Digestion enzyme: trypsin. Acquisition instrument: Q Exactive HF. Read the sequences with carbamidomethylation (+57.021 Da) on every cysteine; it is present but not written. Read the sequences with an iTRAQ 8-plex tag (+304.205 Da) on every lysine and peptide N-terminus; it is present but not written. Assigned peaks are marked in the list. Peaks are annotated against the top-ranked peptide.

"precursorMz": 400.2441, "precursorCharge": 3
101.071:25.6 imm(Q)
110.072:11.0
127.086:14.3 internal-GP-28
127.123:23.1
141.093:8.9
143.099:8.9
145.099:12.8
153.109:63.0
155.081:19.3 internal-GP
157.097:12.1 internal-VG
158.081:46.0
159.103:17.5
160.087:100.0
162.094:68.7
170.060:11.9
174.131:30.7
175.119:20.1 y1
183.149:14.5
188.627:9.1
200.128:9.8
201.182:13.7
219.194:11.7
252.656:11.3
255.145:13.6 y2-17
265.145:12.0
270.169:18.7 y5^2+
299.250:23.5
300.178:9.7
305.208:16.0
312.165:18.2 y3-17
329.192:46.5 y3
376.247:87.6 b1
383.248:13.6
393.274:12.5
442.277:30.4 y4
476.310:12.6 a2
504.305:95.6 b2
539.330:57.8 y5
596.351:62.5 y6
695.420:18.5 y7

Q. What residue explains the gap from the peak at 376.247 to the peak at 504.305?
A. The spacing comes out at 128.058. That corresponds to glutamine (Q), residue mass 128.059.

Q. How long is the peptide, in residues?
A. 9 residues.

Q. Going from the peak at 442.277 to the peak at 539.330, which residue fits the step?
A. For a gap of 97.053, the match is proline (P), with residue mass 97.053.

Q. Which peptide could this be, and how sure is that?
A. AQVGPIGPR [very strong]

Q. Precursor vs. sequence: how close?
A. By calculation the m/z is 400.2452, which means an error of -2.7 ppm.

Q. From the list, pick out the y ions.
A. y1, y3, y4, y5, y6 and y7.

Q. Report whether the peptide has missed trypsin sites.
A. No, none.

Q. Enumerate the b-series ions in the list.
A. b1 and b2.